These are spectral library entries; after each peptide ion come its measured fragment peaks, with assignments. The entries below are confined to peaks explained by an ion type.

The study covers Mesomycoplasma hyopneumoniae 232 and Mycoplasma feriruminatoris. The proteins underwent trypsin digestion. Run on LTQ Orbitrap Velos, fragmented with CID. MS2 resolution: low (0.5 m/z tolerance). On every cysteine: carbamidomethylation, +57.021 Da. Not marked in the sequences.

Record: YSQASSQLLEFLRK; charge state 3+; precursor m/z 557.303
223.1 (I=58) = a2
251.1 (I=50) = b2
361.1 (I=28) = b3-H2O
379.1 (I=24) = b3
450.2 (I=42) = b4
468.1 (I=237) = y12-H2O+++
563.4 (I=23) = y4
567.6 (I=38) = y9++
611.1 (I=402) = y10++
646.6 (I=727) = y11++
692.5 (I=49) = y5
701.7 (I=191) = y12-H2O++ or y12-NH3++
710.6 (I=999) = y12++
745.2 (I=95) = y13-H2O++
754.2 (I=568) = y13++
805.6 (I=20) = y6
Certainty: high, 99%

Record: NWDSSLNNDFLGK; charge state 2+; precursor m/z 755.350
284.0 (I=160) = b2-NH3
301.1 (I=324) = b2
464.3 (I=156) = y4
503.1 (I=178) = b4
579.4 (I=261) = y5
693.3 (I=381) = y6
800.4 (I=161) = b7-NH3
807.4 (I=999) = y7
920.5 (I=476) = y8
1007.5 (I=366) = y9
1094.5 (I=592) = y10
1192.6 (I=224) = y11-NH3
1209.6 (I=916) = y11
1289.6 (I=193) = b11-NH3
1290.6 (I=141) = b11-NH3 isotope
1306.6 (I=187) = b11
Certainty: high, 99%